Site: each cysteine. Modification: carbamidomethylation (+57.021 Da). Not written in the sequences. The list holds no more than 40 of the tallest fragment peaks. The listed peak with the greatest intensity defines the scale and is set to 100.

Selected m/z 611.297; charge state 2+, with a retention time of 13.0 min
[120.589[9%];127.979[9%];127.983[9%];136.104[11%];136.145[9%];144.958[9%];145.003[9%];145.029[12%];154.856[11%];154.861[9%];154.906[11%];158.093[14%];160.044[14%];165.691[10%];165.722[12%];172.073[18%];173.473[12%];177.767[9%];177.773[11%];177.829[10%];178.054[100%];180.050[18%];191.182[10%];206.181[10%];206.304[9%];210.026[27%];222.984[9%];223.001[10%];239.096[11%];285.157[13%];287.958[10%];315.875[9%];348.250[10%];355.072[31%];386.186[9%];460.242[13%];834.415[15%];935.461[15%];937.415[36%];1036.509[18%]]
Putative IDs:
- NATTSNTTHFK	favoured, 80%
Neutral mass: 1220.579 Da
Fragment assignments:
ion	m/z
y9	1036.51
y8	935.46
y7	834.42
a2	158.09

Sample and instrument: The sample was sourced from Candidatus Kuenenia stuttgartensis. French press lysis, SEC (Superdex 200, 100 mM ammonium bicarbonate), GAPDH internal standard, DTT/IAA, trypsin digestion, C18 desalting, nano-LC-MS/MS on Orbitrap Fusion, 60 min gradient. Proteins were digested with trypsin. The mass spectrometer used was Orbitrap Fusion, with HCD as the fragmentation method.